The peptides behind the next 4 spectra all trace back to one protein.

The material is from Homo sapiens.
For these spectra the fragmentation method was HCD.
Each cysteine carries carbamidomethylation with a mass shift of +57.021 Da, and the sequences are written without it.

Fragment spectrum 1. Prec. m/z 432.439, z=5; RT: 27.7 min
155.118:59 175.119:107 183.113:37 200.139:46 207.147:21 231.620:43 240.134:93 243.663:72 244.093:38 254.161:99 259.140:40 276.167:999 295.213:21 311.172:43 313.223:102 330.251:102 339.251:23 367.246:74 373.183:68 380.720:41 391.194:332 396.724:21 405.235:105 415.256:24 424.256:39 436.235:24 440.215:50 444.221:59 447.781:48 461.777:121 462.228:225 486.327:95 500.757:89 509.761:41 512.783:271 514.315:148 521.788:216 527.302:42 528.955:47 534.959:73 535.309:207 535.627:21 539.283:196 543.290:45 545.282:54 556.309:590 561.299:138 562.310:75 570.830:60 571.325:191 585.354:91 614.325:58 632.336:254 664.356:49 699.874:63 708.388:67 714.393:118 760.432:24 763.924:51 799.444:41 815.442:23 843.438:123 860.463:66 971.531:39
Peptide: KAIQDPRLFAEEKAVADTR
Match confidence: firm, 99%
Ion assignments: 276.167 y2 | 556.309 b5 | 391.194 y3 | 632.336 y6 | 462.228 y4 | 535.309 b9^2 | 539.283 b5-17 | 514.315 internal-PRLF | 561.299 y5 | 461.777 b8^2 | 714.393 internal-PRLFAE | 175.119 y1 | 405.235 b7^2 | 313.223 b3 | 254.161 internal-PR | 585.354 internal-PRLFA | 500.757 y9-18^2 | 367.246 internal-PRL | 534.959 y14^3 | 373.183 y3-18 | 699.874 b12^2 | 570.830 b10^2 | 444.221 y4-18 | 614.325 y6-18 | 545.282 y10^2 | 763.924 b13^2 | 200.139 b2 | 543.290 y5-18 | 231.620 y4^2 | 799.444 b14^2 | 509.761 y9^2 | 380.720 y7^2 | 259.140 y2-17 | 424.256 b4-17 | 244.093 internal-QD | 183.113 b2-17 | 436.235 y8-18^2 | 760.432 y7 | 295.213 b3-18 | 396.724 b7-17^2

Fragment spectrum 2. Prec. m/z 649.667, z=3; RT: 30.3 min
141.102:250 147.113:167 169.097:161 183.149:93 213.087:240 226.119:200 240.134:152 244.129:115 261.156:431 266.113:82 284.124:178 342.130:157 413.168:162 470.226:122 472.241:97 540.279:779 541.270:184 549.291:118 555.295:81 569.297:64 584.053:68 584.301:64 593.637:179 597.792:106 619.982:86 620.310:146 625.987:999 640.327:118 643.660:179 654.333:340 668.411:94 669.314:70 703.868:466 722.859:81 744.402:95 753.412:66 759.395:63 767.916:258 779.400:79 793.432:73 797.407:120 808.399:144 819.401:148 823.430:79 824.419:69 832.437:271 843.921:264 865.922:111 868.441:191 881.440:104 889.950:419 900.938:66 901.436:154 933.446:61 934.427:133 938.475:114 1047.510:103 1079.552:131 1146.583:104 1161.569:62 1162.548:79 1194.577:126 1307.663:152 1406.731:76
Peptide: APDEKVLDSGFREIENK
Match confidence: firm, 99%
Ion assignments: 625.987 y16^3 | 540.279 y9^2 | 703.868 y12^2 | 261.156 y2 | 889.950 y15^2 | 654.333 y11^2 | 832.437 y14^2 | 843.921 b15^2 | 767.916 y13^2 | 141.102 a2 | 213.087 internal-PD | 868.441 b8 | 593.637 y15^3 | 643.660 precursor-18^3 | 284.124 b3 | 147.113 y1 | 413.168 b4 | 169.097 b2 | 342.130 internal-PDE | 1307.663 y11 | 1079.552 y9 | 1194.577 y10 | 470.226 internal-PDEK | 640.327 b6 | 244.129 y2-17 | 938.475 y16^2 | 597.792 y10^2 | 881.440 y15-17^2 | 472.241 internal-DEKV | 266.113 b3-18 | 722.859 b13^2 | 555.295 y14^3 | 823.430 y14-18^2 | 779.400 b14^2 | 1406.731 y12 | 753.412 b7 | 900.938 b16^2 | 569.297 internal-PDEKV

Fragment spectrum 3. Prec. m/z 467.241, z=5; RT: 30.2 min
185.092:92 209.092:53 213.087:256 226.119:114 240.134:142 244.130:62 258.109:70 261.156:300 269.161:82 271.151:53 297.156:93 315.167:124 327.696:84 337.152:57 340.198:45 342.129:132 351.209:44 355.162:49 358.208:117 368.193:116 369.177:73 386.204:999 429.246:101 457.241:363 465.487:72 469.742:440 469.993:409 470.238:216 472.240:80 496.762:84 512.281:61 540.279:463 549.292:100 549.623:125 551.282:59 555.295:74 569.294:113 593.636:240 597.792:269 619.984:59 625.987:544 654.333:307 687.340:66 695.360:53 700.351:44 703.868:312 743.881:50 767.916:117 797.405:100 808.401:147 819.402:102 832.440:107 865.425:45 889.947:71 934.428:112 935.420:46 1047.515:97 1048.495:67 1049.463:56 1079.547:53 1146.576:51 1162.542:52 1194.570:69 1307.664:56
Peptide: KADAAPDEKVLDSGFREIENK
Match confidence: firm, 99%
Ion assignments: 386.204 b4 | 625.987 y16^3 | 540.279 y9^2 | 457.241 b5 | 703.868 y12^2 | 654.333 y11^2 | 261.156 y2 | 597.792 y10^2 | 213.087 internal-PD | 593.636 y15^3 | 240.134 internal-AAP | 342.129 internal-PDE | 315.167 b3 | 767.916 y13^2 | 358.208 a4 | 368.193 b4-18 | 569.294 internal-PDEKV | 832.440 y14^2 | 429.246 a5 | 297.156 b3-18 | 185.092 b4-17^2 | 496.762 y8^2 | 472.240 internal-DEKV | 555.295 y14^3 | 369.177 b4-17 | 889.947 y15^2 | 258.109 internal-ADA | 1194.570 y10 | 244.130 y2-17 | 512.281 y13^3 | 1307.664 y11 | 695.360 y12-17^2 | 1079.547 y9 | 355.162 internal-DAAP

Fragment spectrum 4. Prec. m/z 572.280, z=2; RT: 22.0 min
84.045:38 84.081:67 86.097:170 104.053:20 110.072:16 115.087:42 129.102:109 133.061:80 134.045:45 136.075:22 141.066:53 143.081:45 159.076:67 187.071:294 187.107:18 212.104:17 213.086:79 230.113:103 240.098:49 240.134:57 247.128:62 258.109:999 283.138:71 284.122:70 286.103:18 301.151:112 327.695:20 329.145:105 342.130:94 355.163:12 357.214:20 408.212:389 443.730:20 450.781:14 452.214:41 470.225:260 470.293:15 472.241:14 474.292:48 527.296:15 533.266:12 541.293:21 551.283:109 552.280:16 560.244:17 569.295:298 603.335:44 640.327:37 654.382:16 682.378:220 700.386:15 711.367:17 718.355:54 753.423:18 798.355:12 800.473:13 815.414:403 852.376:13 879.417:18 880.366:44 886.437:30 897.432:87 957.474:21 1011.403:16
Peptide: ADAAPDEKVLD
Match confidence: firm, 99%
Ion assignments: 258.109 b3 | 815.414 y7 | 408.212 y7^2 | 569.295 internal-PDEKV | 187.071 b2 | 470.225 internal-PDEK | 682.378 internal-PDEKVL | 86.097 imm(L/I) | 301.151 a4 | 329.145 b4 | 230.113 a3 | 342.130 internal-PDE | 897.432 b9 | 213.086 internal-PD | 284.122 internal-APD | 84.081 imm(K-17) | 159.076 a2 | 247.128 y2 | 240.134 internal-AAP | 718.355 y6 | 240.098 b3-18 | 474.292 y4 | 134.045 y1 | 143.081 internal-AA | 603.335 y5 | 115.087 internal-AA-28 | 84.045 imm(E-18) | 357.214 internal-EKV | 443.730 y8^2 | 879.417 b9-18 | 472.241 internal-DEKV | 798.355 b8 | 355.163 internal-DAAP

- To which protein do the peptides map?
  Polymeric immunoglobulin receptor (PIGR, P01833).

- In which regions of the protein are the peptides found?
  KADAAPDEKVLDSGFREIENK (577-597), ADAAPDEKVLD (578-588), APDEKVLDSGFREIENK (581-597), KAIQDPRLFAEEKAVADTR (597-615).

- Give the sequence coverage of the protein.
  Coverage: 39 of 764 residues, 5%.